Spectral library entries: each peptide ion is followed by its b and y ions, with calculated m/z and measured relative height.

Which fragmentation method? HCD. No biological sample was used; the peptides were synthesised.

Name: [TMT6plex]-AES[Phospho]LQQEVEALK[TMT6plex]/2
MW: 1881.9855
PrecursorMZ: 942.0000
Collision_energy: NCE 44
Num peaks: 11
301.2073 69 b1
376.2757 100 y1
430.2499 65 b2
489.3598 33 y2
560.3969 42 y3
689.4395 21 y4
788.5079 14 y5
838.3909 3 b5
917.5505 7 y6
1045.6091 6 y7
1173.6677 3 y8

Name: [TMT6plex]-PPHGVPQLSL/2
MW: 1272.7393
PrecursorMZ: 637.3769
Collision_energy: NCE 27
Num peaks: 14
219.1339 6 y2
332.2180 2 y3
359.2159 11 b5^2
407.7423 2 b6^2
460.2766 1 y4
471.7716 56 b7^2
528.3136 45 b8^2
557.3293 60 y5
561.3347 8 b3
571.8296 19 b9^2
618.3561 7 b4
717.4245 100 b5
942.5359 5 b7
1055.6199 2 b8

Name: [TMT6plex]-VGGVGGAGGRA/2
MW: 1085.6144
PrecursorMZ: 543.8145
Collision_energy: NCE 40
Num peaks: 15
329.2386 52 b1
386.2601 24 b2
443.2816 37 b3
488.2576 10 y6
499.2906 27 b10^2
542.3500 40 b4
545.2791 24 y7
599.3714 27 b5
644.3475 14 y8
656.3929 75 b6
701.3689 14 y9
727.4300 36 b7
758.3904 100 y10
784.4515 29 b8
841.4730 26 b9

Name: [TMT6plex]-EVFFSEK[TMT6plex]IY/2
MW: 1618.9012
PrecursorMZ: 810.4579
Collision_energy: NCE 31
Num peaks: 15
359.2128 51 b1
458.2812 42 b2
605.3496 35 b3
631.3552 15 y8^2
652.4232 27 y3
663.3789 93 b7^2
719.9210 100 b8^2
752.4180 28 b4
781.4657 13 y4
839.4501 13 b5
868.4977 39 y5
968.4927 25 b6
1015.5662 38 y6
1162.6345 62 y7
1261.7030 39 y8

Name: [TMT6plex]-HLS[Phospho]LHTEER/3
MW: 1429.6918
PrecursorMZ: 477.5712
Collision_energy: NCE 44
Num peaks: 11
175.1190 68 y1
184.1182 13 b1^2
240.6602 3 b2^2
304.1616 75 y2
336.1590 12 y5^2
367.2291 100 b1
433.2041 19 y3
480.3132 16 b2
534.2518 68 y4
671.3107 16 y5
784.3948 2 y6